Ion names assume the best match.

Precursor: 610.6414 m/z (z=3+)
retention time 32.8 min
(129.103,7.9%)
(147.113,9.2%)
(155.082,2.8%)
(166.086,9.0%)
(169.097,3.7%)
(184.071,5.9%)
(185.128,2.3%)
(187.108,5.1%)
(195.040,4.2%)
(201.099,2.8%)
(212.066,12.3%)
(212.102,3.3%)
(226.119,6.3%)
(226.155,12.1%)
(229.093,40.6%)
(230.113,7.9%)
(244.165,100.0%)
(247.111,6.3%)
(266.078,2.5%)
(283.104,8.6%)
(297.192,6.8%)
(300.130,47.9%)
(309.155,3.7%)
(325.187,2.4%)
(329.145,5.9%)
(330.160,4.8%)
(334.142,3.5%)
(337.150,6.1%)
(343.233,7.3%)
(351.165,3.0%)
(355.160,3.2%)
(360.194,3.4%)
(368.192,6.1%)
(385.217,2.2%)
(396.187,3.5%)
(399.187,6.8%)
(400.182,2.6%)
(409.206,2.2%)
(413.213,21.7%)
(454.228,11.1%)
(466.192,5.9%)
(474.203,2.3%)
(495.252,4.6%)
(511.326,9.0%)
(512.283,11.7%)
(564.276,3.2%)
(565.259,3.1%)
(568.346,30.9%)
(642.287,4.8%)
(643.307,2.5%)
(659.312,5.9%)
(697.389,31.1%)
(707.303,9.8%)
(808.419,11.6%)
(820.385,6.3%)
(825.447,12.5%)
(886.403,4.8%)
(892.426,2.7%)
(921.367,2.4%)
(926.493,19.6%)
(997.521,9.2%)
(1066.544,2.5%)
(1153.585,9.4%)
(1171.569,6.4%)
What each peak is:
  147.113 y(1) +K
  244.165 y(2) +P
  343.233 y(3) +V
  511.326 y(5) +PA
  568.346 y(6) +G
  697.389 y(7) +E
  825.447 y(8) +Q
  926.493 y(9) +T
  997.521 y(10) +A
  229.093 b(2) +NN
  300.130 b(3) +A
  413.213 b(4) +I
  512.283 b(5) +V
  659.312 b(6) +M[Oxidation]
  129.103 y(1)-H2O
  226.155 y(2)-H2O
  808.419 y(8)-NH3
  1066.544 y(11)-H2O
  1153.585 y(12)-H2O
  212.066 b(2)-NH3
  283.104 b(3)-NH3
  396.187 b(4)-NH3
  495.252 b(5)-NH3
  642.287 b(6)-NH3
  886.403 b(9)-H2O
  201.099 a(2)
  385.217 a(4)
  155.082 int(GP)
  169.097 int(PA)
  185.128 int(AI)
  212.102 int(TQ-H2O)
  226.119 int(GPA)
  230.113 int(TQ)
  247.111 int(VM[Oxidation])
  325.187 int(GPAV)
  334.142 int(VM[Oxidation]S)
  355.160 int(EGPA)
  360.194 int(IVM[Oxidation])
Rank 1: NNAIVM[Oxidation]SSATQEGPAVPK
Conf.: 0.99
Next best: none close
Modified residues: oxidation on M6
Formula: C76H128N22O28S
Taxon: Sordaria macrospora
Neutral mass: 1828.902 Da
Residues the ladder does not order: P14-A15

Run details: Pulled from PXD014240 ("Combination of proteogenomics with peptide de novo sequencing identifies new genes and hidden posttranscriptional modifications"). Derived from Sordaria macrospora. Conditions of this sample: strain: R19027 (wild type); genotype: wild type; genome: PRJNA391581; material: mycelium; time: 7 days; medium: BMM liquid medium; method: trypsin digestion, pH 8. Protein cleavage by trypsin.